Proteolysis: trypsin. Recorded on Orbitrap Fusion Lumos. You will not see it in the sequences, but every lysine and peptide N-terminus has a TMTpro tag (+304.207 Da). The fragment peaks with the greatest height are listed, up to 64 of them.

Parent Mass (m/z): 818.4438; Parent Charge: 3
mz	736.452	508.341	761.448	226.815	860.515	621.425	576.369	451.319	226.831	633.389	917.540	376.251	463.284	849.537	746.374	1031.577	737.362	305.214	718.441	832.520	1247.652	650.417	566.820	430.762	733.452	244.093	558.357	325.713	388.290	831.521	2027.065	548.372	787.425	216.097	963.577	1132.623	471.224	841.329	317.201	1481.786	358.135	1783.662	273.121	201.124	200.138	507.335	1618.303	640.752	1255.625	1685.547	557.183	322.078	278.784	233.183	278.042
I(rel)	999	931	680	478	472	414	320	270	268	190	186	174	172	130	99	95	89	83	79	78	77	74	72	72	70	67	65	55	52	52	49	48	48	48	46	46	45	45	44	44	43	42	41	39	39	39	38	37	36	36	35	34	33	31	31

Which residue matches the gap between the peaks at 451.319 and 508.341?
The residue mass of glycine (G) is 57.021, which matches the gap of 57.022.

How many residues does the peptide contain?
Its length is 18 residues.

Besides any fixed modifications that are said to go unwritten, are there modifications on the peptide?
Yes, it is modified: deamidation on N15.

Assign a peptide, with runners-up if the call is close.
ASIGQVGNTDNENIN(deam)LGK
Match confidence: 0.99

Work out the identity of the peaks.
451.319: y1+, 508.341: y2+, 621.425: y3+, 736.452: y4+, 849.537: y5+, 963.577: y6+, 376.251: b1+, 463.284: b2+, 576.369: b3+, 633.389: b4+, 761.448: b5+, 860.515: b6+, 917.540: b7+, 1031.577: b8+, 1132.623: b9+, 1247.652: b10+, 718.441: y4-H2O+, 558.357: b3-H2O+, 548.372: a3+, 733.452: a5+, 832.520: a6+, 201.124: internal-SI, 216.097: internal-NT, 244.093: internal-NE, 273.121: internal-GNT, 358.135: internal-NEN, 305.214: whole tag

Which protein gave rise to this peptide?
Large ribosomal subunit protein uL2 (rplB, Q6MJ17), residues 190 to 207.

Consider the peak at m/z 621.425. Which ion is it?
m/z 621.425 represents y3+, namely the last 3 residues (LGK), charge 1+.

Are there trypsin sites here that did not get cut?
Count: 0.